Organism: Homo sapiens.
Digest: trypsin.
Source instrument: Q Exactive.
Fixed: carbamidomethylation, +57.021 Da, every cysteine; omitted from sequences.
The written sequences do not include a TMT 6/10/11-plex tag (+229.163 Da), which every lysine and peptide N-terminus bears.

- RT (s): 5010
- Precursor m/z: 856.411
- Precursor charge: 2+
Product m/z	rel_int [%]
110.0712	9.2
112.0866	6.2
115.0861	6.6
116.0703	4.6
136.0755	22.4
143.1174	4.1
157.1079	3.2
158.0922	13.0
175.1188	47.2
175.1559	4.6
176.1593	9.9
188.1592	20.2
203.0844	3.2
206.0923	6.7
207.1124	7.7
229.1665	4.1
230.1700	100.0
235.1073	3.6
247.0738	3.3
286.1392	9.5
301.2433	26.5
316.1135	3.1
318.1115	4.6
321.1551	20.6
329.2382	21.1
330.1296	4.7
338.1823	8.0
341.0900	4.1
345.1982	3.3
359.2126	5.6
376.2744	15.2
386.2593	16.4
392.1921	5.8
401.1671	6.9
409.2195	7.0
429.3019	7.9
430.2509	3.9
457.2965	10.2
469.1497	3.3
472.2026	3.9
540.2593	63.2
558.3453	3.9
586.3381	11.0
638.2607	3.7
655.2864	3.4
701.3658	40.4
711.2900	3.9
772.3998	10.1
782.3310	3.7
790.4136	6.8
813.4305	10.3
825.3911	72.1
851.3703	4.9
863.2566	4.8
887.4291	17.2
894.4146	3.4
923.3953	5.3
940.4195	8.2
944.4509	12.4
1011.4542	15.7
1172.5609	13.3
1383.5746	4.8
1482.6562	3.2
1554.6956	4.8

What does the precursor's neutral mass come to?
Neutral mass = 2 × (m/z − 1.00728) = 1710.807 Da.

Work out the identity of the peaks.
175.1188 y_1, 338.1823 y_2, 409.2195 y_3, 540.2593 y_4, 655.2864 y_5, 825.3911 y_7, 940.4195 y_8, 1011.4542 y_9, 1383.5746 y_13, 329.2382 b_1, 386.2593 b_2, 457.2965 b_3, 586.3381 b_4, 701.3658 b_5, 772.3998 b_6, 887.4291 b_7, 944.4509 b_8, 1172.5609 b_10, 157.1079 y_1-H2O, 158.0922 y_1-NH3, 321.1551 y_2-NH3, 392.1921 y_3-NH3, 638.2607 y_5-NH3, 923.3953 y_8-NH3, 301.2433 a_1, 429.3019 a_3, 558.3453 a_4, 203.0844 internal MA, 207.1124 internal AY-CO, 235.1073 internal AY, 247.0738 internal DM, 286.1392 internal DGI, 316.1135 internal AED, 318.1115 internal DMA, 401.1671 internal DGID, 112.0866 immonium R-NH3, 136.0755 immonium Y, 230.1700 whole tag

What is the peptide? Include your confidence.
VGAEDADGIDMAYR
P(correct): 99%

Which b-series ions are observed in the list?
b1, b2, b3, b4, b5, b6, b7, b8 and b10.

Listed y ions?
y1, y2, y3, y4, y5, y7, y8, y9 and y13.